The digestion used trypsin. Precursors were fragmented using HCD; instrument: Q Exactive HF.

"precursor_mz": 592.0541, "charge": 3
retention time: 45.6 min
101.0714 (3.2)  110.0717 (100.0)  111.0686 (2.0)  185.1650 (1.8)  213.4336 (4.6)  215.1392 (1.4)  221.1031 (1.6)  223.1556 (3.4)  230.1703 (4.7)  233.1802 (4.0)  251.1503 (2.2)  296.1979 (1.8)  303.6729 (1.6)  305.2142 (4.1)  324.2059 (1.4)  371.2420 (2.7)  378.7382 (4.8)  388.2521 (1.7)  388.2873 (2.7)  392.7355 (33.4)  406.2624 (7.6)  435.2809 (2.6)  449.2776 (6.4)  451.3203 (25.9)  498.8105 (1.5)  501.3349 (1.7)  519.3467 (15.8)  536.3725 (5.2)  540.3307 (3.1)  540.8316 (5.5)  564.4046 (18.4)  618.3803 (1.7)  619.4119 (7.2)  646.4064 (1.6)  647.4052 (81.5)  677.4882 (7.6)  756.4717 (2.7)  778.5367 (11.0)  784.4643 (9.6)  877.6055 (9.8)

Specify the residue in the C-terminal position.
K, that is, lysine.

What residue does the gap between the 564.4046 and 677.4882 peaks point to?
The gap amounts to 113.0836; the matching residue is leucine or isoleucine (L/I) at residue mass 113.0841.

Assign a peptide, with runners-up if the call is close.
{"[TMTpro]-TLQHIVTLLK[TMTpro]": "99%"}

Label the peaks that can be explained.
101.0714 = imm. Q | 110.0717 = imm. H | 215.1392 = TL internal | 223.1556 = HI-CO internal | 251.1503 = HI internal | 305.2142 = whole tag | 392.7355 = b4(2+) | 406.2624 = b1 | 449.2776 = b5(2+) | 451.3203 = y1 | 498.8105 = b6(2+) | 501.3349 = b2-H2O | 519.3467 = b2 | 540.3307 = b7-H2O(2+) | 564.4046 = y2 | 619.4119 = a3 | 647.4052 = b3 | 677.4882 = y3 | 756.4717 = a4 | 778.5367 = y4 | 784.4643 = b4 | 877.6055 = y5

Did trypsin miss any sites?
There are none.

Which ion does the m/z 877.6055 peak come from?
At m/z 877.6055 the ion is y5, which denotes the last 5 residues (VTLLK), charge 1+.